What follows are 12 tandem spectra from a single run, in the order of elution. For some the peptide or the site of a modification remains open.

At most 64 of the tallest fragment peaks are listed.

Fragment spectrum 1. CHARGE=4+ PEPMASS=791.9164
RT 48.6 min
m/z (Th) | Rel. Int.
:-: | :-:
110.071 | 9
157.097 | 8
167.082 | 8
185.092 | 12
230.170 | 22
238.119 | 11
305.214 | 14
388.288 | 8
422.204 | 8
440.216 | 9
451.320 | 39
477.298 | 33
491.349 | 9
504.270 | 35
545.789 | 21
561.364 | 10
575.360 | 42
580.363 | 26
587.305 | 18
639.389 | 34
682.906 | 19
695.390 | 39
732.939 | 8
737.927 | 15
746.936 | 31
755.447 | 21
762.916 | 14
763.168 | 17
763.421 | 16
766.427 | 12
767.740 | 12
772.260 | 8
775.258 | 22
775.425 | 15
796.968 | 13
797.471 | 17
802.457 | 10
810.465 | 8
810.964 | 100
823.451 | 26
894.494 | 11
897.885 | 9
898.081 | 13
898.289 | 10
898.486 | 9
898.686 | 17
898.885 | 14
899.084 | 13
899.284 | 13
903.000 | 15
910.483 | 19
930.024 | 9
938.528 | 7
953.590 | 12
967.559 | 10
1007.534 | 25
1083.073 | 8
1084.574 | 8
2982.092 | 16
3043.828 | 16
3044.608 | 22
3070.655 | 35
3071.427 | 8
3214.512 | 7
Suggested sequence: (tmtpro)-DK(tmtpro)TPVQSQQPSATT(ph)PSGADEK(tmtpro), probable, 95%
Bond coverage: 15 of 20; Source protein: 26S proteasome non-ATPase regulatory subunit 2 (Psmd2, Q8VDM4); Precursor neutral mass: 3163.636 Da; Order taken from the database: D1-T3, P4-V5, P10-S11, T13-T14
Annotated peaks:
y1 451.320
y2 580.363
y3 695.390
y4 766.427
y5 823.451
y6 910.483
y7 1007.534
y7++ 504.270
b3 953.590
b3++ 477.298
b5++ 575.360
b6++ 639.389
b7++ 682.906
b8++ 746.936
b9++ 810.964
b11++ 903.000
b12++ 938.528
y8-H3PO4++ 545.789
b8-H2O++ 737.927
b9-NH3++ 802.457
b11-NH3++ 894.494
internal-PS-CO 157.097
internal-PS-H2O 167.082
internal-PS 185.092
cleaved tag 305.214

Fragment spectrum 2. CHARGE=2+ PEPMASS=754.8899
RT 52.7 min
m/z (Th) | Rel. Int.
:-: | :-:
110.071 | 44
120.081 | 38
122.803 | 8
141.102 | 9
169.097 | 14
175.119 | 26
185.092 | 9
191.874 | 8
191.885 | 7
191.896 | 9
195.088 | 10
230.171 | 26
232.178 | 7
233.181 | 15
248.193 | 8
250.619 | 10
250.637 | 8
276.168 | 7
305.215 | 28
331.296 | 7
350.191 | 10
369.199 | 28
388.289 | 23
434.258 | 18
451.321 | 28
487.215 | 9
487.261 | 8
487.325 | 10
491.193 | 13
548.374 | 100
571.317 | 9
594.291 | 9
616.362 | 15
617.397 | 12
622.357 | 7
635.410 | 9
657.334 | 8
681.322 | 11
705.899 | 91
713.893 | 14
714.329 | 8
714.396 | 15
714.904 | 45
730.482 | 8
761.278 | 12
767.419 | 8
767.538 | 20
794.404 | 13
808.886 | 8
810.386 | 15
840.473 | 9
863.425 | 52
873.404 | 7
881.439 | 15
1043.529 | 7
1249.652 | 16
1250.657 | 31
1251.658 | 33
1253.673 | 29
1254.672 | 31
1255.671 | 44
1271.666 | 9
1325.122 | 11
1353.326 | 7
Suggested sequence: (tmtpro)-EC(cam)SLS(ph)PK(tmtpro), secure, 99%
Bond coverage: 6 of 6; Source protein: Dematin (Dmtn, Q9WV69); Precursor neutral mass: 1507.765 Da; Order taken from the database: none
Annotated peaks:
y1 451.321
y2 548.374
b1 434.258
b2 594.291
b3 681.322
b4 794.404
y3-H3PO4 617.397
y4-H3PO4 730.482
b5-H3PO4 863.425
precursor-H3PO4++ 705.899
cleaved tag 305.215

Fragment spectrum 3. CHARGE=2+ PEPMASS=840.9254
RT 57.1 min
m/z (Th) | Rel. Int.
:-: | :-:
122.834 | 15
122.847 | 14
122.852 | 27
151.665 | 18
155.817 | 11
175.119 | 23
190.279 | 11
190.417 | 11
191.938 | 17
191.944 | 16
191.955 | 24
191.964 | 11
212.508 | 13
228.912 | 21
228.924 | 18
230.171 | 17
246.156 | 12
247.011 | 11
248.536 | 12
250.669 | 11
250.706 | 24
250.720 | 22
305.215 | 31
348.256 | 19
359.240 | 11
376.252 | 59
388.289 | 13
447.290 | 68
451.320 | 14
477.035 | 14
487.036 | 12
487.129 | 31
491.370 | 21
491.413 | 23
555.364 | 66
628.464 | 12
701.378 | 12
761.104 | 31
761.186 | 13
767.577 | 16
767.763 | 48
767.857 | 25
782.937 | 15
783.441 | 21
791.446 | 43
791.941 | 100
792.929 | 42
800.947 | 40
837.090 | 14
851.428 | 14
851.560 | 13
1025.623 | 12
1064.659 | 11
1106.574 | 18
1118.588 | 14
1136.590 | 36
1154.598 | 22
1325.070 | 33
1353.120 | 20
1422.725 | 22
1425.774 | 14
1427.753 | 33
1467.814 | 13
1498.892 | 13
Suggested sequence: (tmtpro)-AAPPAC(cam)SS(ph)PVLAR, favoured, 80%; alternatively (tmtpro)-AAPPAC(cam)S(ph)SPVLAR, outside chance, 15%
Source protein: Zinc finger protein 518A (Znf518a, B2RRF6); Precursor neutral mass: 1679.836 Da
Annotated peaks (top candidate):
y1 175.119
y2 246.156
y3 359.240
y5 555.364
b1 376.252
b2 447.290
y11-H3PO4 1136.590
a1 348.256
precursor-H3PO4++ 791.941
cleaved tag 305.215

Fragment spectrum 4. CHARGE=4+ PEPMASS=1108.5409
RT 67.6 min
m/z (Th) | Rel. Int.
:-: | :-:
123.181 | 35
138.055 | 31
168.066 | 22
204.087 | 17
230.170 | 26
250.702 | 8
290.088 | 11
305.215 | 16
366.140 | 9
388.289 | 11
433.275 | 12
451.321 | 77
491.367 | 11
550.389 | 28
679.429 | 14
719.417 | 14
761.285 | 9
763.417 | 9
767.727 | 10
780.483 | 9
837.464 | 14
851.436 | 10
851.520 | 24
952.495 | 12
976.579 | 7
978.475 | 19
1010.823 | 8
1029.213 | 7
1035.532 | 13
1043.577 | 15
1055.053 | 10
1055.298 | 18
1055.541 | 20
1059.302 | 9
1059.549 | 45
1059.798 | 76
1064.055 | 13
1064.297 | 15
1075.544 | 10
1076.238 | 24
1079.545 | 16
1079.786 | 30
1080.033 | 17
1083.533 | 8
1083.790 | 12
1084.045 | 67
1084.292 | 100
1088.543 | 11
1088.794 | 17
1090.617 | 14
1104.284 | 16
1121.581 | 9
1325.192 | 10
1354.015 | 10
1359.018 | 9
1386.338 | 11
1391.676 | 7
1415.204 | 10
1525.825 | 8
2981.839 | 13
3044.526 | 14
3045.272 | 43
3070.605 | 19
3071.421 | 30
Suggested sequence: (tmtpro)-QSNASS(ph)DVEVEEK(tmtpro)ETNVSK(tmtpro)EDT(ph)DQEEK(tmtpro), outside chance, 25%; alternatively (tmtpro)-QS(ph)NASSDVEVEEK(tmtpro)ETNVSK(tmtpro)EDT(ph)DQEEK(tmtpro), outside chance, 25%; alternatively (tmtpro)-QSNAS(ph)SDVEVEEK(tmtpro)ETNVSK(tmtpro)EDT(ph)DQEEK(tmtpro), outside chance, 20%; alternatively something unlisted, outside chance, 30%
Precursor neutral mass: 4430.134 Da
Annotated peaks (top candidate):
y1 451.321
y4 837.464
y5 952.495
y17+++ 1010.823
b1 433.275
y6-H3PO4 1035.532
y14-H3PO4++ 1121.581
b8-H3PO4 1075.544
precursor-H3PO4++++ 1084.045
precursor-NH3++++ 1104.284
cleaved tag 305.215
precursor-H3PO4++++ isotope 1084.292

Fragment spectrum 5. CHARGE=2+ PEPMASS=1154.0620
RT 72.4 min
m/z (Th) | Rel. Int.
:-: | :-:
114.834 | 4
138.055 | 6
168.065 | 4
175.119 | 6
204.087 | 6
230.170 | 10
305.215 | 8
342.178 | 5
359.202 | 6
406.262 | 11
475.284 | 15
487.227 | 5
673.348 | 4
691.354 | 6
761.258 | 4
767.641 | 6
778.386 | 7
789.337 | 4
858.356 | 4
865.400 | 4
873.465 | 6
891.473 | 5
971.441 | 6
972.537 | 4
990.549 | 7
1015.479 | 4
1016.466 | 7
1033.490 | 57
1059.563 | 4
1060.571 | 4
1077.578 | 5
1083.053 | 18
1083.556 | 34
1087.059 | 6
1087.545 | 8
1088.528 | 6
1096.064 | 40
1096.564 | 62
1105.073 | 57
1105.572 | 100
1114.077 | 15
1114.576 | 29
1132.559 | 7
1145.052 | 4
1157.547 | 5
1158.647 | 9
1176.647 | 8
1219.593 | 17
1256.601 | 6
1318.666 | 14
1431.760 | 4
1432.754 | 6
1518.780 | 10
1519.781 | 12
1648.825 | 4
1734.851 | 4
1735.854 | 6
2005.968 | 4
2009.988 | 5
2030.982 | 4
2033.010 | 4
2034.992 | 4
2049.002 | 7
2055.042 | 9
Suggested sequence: (tmtpro)-TS(ph)SESIVSVPASSTSGSPSR, probable, 95%
Bond coverage: 11 of 19; Source protein: Actin-binding LIM protein 2 (Ablim2, Q8BL65); Precursor neutral mass: 2306.109 Da; Order taken from the database: S3-E4, P10-A11, S12-S17, P18-S19
Annotated peaks:
y1 175.119
y3 359.202
y9 865.400
y11 1033.490
y12 1132.559
y13 1219.593
y14 1318.666
y15 1431.760
y16 1518.780
y18 1734.851
b1 406.262
b4 789.337
b7 1088.528
y3-NH3 342.178
y11-H2O 1015.479
y11-NH3 1016.466
b2-H3PO4 475.284
b4-H3PO4 691.354
b5-H3PO4 778.386
b5-H2O 858.356
b6-H3PO4 891.473
b6-H2O 971.441
b7-H3PO4 990.549
b8-H3PO4 1077.578
b8-H2O 1157.547
b9-H3PO4 1176.647
b9-H2O 1256.601
precursor-H3PO4++ 1105.073
precursor-H2O++ 1145.052
cleaved tag 305.215
precursor-H3PO4++ isotope 1105.572
y15 isotope 1432.754
y16 isotope 1519.781
y18 isotope 1735.854

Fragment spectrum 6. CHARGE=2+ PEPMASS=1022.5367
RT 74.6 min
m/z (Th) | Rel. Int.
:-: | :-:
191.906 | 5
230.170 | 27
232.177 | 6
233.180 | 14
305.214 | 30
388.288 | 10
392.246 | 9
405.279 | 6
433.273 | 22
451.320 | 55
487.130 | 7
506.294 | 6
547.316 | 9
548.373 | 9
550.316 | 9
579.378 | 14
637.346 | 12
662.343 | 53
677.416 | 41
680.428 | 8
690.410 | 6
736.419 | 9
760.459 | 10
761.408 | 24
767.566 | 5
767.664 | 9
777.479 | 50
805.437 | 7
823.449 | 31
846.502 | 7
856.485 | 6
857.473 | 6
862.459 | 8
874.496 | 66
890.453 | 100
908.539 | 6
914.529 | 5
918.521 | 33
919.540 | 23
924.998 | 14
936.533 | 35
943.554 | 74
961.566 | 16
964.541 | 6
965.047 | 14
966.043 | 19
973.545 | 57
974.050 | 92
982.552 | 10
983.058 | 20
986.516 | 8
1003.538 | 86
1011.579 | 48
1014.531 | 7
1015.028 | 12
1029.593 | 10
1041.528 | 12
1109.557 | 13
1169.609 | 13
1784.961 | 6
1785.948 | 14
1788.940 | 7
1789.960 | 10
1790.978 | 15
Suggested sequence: (tmtpro)-QNDVEIPS(ph)PTQK(tmtpro), secure, 99%
Bond coverage: 10 of 11; Source protein: Phosphodiesterase (Pde4b, B1AWC9); Precursor neutral mass: 2043.059 Da; Order taken from the database: P7-S8
Annotated peaks:
y1 451.320
y2 579.378
y3 680.428
y4 777.479
y6 1041.528
b1 433.273
b2 547.316
b3 662.343
b4 761.408
b5 890.453
b6 1003.538
y4-NH3 760.459
y5-H3PO4 846.502
y6-H3PO4 943.554
b6-NH3 986.516
b8-H3PO4 1169.609
a1 405.279
a5 862.459
precursor-H3PO4++ 973.545
cleaved tag 305.214
precursor-H3PO4++ isotope 974.050

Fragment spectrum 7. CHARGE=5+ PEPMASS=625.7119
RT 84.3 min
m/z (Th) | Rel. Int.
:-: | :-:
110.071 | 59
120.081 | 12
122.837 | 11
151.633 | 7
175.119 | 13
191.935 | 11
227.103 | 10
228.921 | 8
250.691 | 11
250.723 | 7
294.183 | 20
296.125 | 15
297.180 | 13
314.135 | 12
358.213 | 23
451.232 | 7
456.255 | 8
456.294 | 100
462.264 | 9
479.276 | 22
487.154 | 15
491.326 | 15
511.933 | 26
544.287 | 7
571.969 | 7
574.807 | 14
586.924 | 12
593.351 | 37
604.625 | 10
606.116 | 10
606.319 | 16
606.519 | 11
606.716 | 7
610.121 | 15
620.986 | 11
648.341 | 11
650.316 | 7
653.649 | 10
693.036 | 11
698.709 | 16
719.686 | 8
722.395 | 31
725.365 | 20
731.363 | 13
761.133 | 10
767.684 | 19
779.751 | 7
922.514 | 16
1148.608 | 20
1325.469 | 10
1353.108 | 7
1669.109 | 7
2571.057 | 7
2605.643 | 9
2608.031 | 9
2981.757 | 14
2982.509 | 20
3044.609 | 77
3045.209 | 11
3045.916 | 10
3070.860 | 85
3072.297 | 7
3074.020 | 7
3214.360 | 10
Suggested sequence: (tmtpro)-RGS(ph)QPSTPRLS(ph)PTFPESIEHPLAR, uncertain, 40%; alternatively (tmtpro)-RGS(ph)QPST(ph)PRLSPTFPESIEHPLAR, outside chance, 30%; alternatively (tmtpro)-RGS(ph)QPS(ph)TPRLSPTFPESIEHPLAR, outside chance, 15%; alternatively (tmtpro)-RGS(ph)QPSTPRLSPT(ph)FPESIEHPLAR, outside chance, 5%
Source protein: RNA-binding E3 ubiquitin-protein ligase MEX3C (Mex3c, Q05A36); Precursor neutral mass: 3123.523 Da
Annotated peaks (top candidate):
y1 175.119
y4 456.294
y5 593.351
y5++ 297.180
y6 722.395
y8 922.514
y10 1148.608
y10++ 574.807
y11++ 648.341
b9+++ 451.232
b3-H3PO4++ 294.183
b4-H3PO4++ 358.213
precursor-H3PO4^5 606.116
internal-PES-H2O 296.125
internal-PES 314.135
imm(H) 110.071
imm(F) 120.081
precursor-H3PO4^5 isotope 606.319
precursor-H3PO4^5 2nd isotope 606.519
precursor-H3PO4^5 3rd isotope 606.716

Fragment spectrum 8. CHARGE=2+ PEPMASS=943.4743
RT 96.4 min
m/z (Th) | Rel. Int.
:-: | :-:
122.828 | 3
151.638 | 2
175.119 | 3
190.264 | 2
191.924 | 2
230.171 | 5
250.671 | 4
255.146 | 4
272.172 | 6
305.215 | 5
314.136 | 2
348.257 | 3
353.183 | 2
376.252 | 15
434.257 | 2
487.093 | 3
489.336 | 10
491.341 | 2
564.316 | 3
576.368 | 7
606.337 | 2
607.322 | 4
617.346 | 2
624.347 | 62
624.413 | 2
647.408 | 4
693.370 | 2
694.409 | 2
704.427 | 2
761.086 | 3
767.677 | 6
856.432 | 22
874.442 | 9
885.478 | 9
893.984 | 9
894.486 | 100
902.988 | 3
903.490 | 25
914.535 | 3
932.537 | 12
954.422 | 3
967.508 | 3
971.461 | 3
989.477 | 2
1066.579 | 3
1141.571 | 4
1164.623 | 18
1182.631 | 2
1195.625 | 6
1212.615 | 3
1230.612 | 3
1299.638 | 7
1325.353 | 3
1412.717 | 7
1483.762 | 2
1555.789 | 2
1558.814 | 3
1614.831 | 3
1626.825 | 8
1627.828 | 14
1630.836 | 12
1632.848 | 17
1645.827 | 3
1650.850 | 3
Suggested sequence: (tmtpro)-ALSAGLDYS(ph)PPSAPR, secure, 99%
Bond coverage: 9 of 14; Source protein: Ataxin-1 (Atxn1, P54254); Precursor neutral mass: 1884.934 Da; Order taken from the database: L6-D7, Y8-S9, P10-A13
Annotated peaks:
y1 175.119
y2 272.172
y6 624.347
b1 376.252
b2 489.336
b3 576.368
b4 647.408
b5 704.427
b7 932.537
y2-NH3 255.146
y6-H2O 606.337
y6-NH3 607.322
y7-H3PO4 693.370
y8-H3PO4 856.432
y9-H3PO4 971.461
y11-H3PO4 1141.571
y13-H3PO4 1299.638
y14-H3PO4 1412.717
b7-H2O 914.535
b9-H3PO4 1164.623
a1 348.257
precursor-H3PO4++ 894.486
internal-PPSA 353.183
cleaved tag 305.215

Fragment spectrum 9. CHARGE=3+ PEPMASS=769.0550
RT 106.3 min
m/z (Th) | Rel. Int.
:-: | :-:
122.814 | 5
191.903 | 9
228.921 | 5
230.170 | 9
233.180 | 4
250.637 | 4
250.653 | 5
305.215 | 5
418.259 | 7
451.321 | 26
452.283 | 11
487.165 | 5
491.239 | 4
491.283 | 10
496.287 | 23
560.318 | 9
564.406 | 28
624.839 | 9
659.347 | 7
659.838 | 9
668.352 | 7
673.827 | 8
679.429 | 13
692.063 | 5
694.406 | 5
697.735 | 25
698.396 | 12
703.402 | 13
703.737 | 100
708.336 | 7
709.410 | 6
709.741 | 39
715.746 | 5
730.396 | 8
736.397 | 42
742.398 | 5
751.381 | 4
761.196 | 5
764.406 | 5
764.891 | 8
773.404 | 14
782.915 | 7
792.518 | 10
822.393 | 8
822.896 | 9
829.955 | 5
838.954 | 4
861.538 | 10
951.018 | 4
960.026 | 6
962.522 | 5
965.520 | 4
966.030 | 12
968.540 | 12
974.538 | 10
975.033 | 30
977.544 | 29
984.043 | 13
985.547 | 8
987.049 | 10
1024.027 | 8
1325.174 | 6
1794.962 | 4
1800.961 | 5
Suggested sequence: (tmtpro)-FLNRSS(ph)QES(ph)LDIK(tmtpro), favoured, 65%; alternatively (tmtpro)-FLNRS(ph)SQES(ph)LDIK(tmtpro), outside chance, 35%
Source protein: Ribosomal protein S6 kinase delta-1 (Rps6kc1, Q8BLK9); Precursor neutral mass: 2304.143 Da
Annotated peaks (top candidate):
y1 451.321
y2 564.406
y3 679.429
y4 792.518
b1 452.283
b4++ 418.259
b8++ 673.827
y5-H3PO4 861.538
b6-H3PO4++ 496.287
b7-H3PO4++ 560.318
b8-H3PO4++ 624.839
b9-H3PO4++ 708.336
b11-H3PO4++ 822.393
precursor-H3PO4+++ 736.397
cleaved tag 305.215
b11-H3PO4++ isotope 822.896

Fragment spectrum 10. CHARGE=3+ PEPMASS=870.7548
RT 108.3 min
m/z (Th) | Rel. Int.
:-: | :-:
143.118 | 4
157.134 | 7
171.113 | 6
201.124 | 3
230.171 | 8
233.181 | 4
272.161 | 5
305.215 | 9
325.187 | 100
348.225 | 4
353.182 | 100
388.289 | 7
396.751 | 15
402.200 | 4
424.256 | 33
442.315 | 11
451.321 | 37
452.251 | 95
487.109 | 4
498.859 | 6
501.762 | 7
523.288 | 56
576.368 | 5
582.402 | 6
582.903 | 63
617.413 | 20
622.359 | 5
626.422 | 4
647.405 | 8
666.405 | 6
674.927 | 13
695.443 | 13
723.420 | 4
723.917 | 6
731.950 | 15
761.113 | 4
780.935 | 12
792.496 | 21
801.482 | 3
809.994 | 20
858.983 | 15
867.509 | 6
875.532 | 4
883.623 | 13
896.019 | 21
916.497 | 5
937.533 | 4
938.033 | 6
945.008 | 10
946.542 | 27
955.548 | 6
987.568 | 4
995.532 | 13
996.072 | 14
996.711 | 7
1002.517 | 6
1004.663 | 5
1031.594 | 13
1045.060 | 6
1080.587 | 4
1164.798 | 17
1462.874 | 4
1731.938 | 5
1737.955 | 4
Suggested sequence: (tmtpro)-ASIANS(ph)DGPPAGSQT(ph)PPFK(tmtpro), favoured, 75%; alternatively (tmtpro)-ASIANS(ph)DGPPAGS(ph)QTPPFK(tmtpro), outside chance, 15%
Source protein: Phosphatase and actin regulator (Phactr2, Q91VK6); Precursor neutral mass: 2609.243 Da
Annotated peaks (top candidate):
y1 451.321
y3 695.443
y3++ 348.225
y4 792.496
y4++ 396.751
b3 576.368
b4 647.405
y5-H3PO4 875.532
b8-H3PO4 1002.517
cleaved tag 305.215

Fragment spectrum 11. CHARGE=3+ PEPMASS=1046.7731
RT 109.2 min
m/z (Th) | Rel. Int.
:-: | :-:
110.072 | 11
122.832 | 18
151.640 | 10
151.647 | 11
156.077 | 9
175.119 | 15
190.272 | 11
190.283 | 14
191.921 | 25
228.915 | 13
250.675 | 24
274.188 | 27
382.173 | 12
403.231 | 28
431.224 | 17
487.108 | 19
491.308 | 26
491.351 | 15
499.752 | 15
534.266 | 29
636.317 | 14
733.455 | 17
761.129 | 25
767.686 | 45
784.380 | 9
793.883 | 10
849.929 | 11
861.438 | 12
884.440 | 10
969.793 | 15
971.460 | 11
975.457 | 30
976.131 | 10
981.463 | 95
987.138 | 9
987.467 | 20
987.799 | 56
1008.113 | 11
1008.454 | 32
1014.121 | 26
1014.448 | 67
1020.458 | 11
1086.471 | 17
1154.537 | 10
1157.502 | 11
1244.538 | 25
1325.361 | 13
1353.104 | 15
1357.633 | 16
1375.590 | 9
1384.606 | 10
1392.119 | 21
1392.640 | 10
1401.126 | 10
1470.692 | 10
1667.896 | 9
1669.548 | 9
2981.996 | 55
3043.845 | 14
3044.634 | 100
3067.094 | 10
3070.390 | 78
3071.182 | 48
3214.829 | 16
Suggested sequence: (tmtpro)-ESDRS(ph)HS(ph)GSSSSLLSAGC(cam)FFGDEVR, outside chance, 20%; alternatively (tmtpro)-ESDRS(ph)HSGSSSS(ph)LLSAGC(cam)FFGDEVR, outside chance, 20%; alternatively (tmtpro)-ESDRS(ph)HSGS(ph)SSSLLSAGC(cam)FFGDEVR, outside chance, 20%; alternatively (tmtpro)-ESDRS(ph)HSGSS(ph)SSLLSAGC(cam)FFGDEVR, outside chance, 15%; alternatively something unlisted, outside chance, 25%
Precursor neutral mass: 3137.297 Da
Annotated peaks (top candidate):
y1 175.119
y2 274.188
y3 403.231
y9 1086.471
y10 1157.502
y11 1244.538
y12 1357.633
b3 636.317
b5-H3PO4 861.438
b5-H3PO4++ 431.224
b6-H3PO4++ 499.752
precursor-H3PO4+++ 1014.121
imm(H) 110.072
precursor-H3PO4+++ isotope 1014.448

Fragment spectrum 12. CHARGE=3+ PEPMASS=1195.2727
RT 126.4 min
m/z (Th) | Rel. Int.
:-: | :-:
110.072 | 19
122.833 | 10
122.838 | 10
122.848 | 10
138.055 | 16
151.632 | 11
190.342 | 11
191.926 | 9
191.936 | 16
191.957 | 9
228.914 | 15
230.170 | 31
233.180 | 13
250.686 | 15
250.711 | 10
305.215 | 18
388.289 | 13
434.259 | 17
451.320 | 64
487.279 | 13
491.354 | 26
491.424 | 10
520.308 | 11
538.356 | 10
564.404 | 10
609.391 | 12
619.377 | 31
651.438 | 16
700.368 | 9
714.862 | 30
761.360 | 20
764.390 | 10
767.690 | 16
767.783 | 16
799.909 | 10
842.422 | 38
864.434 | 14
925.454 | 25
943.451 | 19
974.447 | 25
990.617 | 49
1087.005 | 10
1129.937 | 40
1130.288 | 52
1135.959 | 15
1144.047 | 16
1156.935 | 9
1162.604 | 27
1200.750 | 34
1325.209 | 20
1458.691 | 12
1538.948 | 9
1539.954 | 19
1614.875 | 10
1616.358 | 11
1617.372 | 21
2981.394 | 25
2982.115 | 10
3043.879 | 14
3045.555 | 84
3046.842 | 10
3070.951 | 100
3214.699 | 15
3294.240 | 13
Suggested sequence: (tmtpro)-EEHQDISSLDRS(ph)PS(ph)PQLPLPIESIK(tmtpro), probable, 95%
Bond coverage: 10 of 24; Source protein: Lethal(3)malignant brain tumor-like protein 2 (L3mbtl2, P59178); Precursor neutral mass: 3582.796 Da; Order taken from the database: E2-H3, Q4-D5, I6-D10, R11-S14, P15-L17, P18-L19, P20-E22
Annotated peaks:
y1 451.320
y2 564.404
y3 651.438
y6 990.617
y8 1200.750
y11 1538.948
b1 434.259
b3 700.368
b5 943.451
b10 1458.691
b12-H3PO4++ 842.422
b14-H3PO4++ 974.447
b16-H3PO4++ 1087.005
precursor-H3PO4+++ 1162.604
imm(H) 110.072
cleaved tag 305.215

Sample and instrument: The material is from Mus musculus. Sample conditions: material: whole brain; time: postnatal day 21; extract: phosphopeptide immunoaffinity enrichment. Proteolysis: trypsin. Spectra from Orbitrap Fusion, fragmentation method HCD.